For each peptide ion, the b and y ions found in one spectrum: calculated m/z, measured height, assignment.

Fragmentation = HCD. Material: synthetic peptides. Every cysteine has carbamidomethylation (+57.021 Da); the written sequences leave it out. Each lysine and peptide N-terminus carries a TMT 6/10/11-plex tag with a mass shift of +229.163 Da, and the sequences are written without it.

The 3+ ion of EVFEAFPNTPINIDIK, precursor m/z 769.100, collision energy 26
376.276 230 y1
458.281 20 b2
489.360 170 y2
521.329 400 y7++
571.853 90 y8++
604.387 450 y3
677.401 340 y10++
717.471 140 y4
734.392 90 b4
750.935 30 y11++
805.429 390 b5
831.514 260 y5
924.509 80 y14++
944.598 60 y6
952.498 999 b6
1041.651 460 y7
1142.698 20 y8
1163.593 100 b8
1256.741 30 y9
1264.641 220 b9
1353.794 50 y10

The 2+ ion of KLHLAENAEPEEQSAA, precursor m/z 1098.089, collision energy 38
376.183 40 y4
587.428 549 b1
668.411 609 b8++
700.512 310 b2
731.321 140 y7
732.932 999 b9++
781.459 90 b10++
837.571 470 b3
845.980 120 b11++
910.501 140 b12++
950.655 310 b4
1021.692 200 b5
1150.735 150 b6
1264.778 290 b7
1335.815 210 b8
1464.858 330 b9

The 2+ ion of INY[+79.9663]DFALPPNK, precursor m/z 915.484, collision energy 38
343.254 160 b1
376.276 140 y1
457.297 80 b2
490.319 60 y2
587.371 230 y3
684.424 999 y4
700.327 30 b3
797.508 70 y5
815.354 200 b4
868.545 20 y6
962.422 120 b5
1033.459 230 b6
1146.543 150 b7

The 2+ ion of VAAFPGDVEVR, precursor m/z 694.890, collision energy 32
175.119 400 y1
274.187 879 y2
329.239 589 b1
386.203 30 y7++
400.276 380 b2
403.230 30 y3
471.313 579 b3
502.298 999 y4
617.325 20 y5
618.381 859 b4
674.347 40 y6
715.434 20 b5
771.400 450 y7
887.482 739 b7
918.468 200 y8
986.551 120 b8
989.505 240 y9
1060.542 619 y10
1115.593 400 b9
1214.662 90 b10

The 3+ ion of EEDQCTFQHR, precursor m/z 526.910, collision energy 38
156.593 40 y2++
175.119 619 y1
312.178 350 y2
344.680 90 y5++
359.213 140 b1
440.236 420 y3
488.255 320 b2
587.305 639 y4
603.282 999 b3
688.353 629 y5
731.341 460 b4
848.383 270 y6
891.372 80 b5

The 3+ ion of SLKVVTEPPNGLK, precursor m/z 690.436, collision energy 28
317.202 20 b1
376.276 110 y1
379.242 90 y5++
394.276 40 b3++
427.768 999 y6++
443.810 110 b4++
489.360 30 y2
493.344 270 b5++
543.868 180 b6++
546.381 50 y3
608.389 949 b7++
656.916 270 b8++
660.424 50 y4
757.477 160 y5
762.464 20 b10++
787.544 10 b3
790.974 20 b11++
820.511 10 y11++
847.516 10 b12++
854.530 280 y6
983.572 20 y7
985.681 20 b5
1084.620 40 y8
1086.729 20 b6
1183.688 10 y9
1215.771 110 b7

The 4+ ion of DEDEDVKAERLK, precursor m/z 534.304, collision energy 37
323.234 110 y3++
345.197 40 b1
376.276 200 y1
401.604 20 y6+++
423.274 20 y5++
434.627 999 y7+++
472.969 130 y8+++
474.240 40 b2
489.360 120 y2
515.984 340 y9+++
549.286 110 b10+++
554.326 70 y10+++
589.267 230 b3
597.340 80 y11+++
645.335 120 b7++
680.853 70 b8++
718.309 60 b4
745.375 70 b9++
833.336 310 b5

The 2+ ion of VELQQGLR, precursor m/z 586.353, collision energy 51
175.119 519 y1
288.203 40 y2
329.239 360 b1
345.224 70 y3
458.281 999 b2
473.283 40 y4
571.365 300 b3
601.342 30 y5
699.424 140 b4
714.426 70 y6
827.482 20 b5
843.468 30 y7

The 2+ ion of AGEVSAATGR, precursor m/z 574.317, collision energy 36
175.119 809 y1
232.140 80 y2
301.207 549 b1
333.188 120 y3
358.229 70 b2
404.225 80 y4
475.262 80 y5
487.271 779 b3
562.294 320 y6
586.340 430 b4
661.363 609 y7
673.372 589 b5
744.409 929 b6
815.446 999 b7
847.427 929 y9
916.494 110 b8
973.515 390 b9